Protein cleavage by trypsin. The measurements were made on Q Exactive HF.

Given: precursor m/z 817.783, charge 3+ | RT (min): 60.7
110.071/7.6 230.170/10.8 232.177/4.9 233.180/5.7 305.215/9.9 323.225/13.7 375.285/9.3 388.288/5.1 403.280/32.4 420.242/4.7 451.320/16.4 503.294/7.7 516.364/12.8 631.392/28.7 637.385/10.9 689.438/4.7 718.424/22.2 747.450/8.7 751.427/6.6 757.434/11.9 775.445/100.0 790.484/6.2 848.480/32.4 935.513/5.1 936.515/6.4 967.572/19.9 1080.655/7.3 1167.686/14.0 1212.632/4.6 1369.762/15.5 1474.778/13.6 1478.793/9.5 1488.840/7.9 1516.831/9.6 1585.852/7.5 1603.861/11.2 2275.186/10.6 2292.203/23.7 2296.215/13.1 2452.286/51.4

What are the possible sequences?
- (+304.21)-DK(+304.21)DISW(+15.99)FSPNGEK(+304.21), probability 90%

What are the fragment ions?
{"whole tag": 305.22, "b1": 420.24, "y1": 451.32, "y3": 637.39, "y4": 751.43, "y5": 848.48, "y6": 935.51, "b3": 967.57, "b4": 1080.66, "b5": 1167.69, "b6": 1369.76, "a7": 1488.84, "b7": 1516.83, "b8-H2O": 1585.85, "b8": 1603.86}

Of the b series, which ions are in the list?
b1, b3, b4, b5, b6, b7 and b8.

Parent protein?
Neural cell adhesion molecule 1 (Ncam1, P13596), residues 49 to 61.

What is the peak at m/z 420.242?
Peak at m/z 420.242, assigned b1: the first residue (D), charge 1+.

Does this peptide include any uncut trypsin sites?
Yes; the enzyme missed 1, after K2.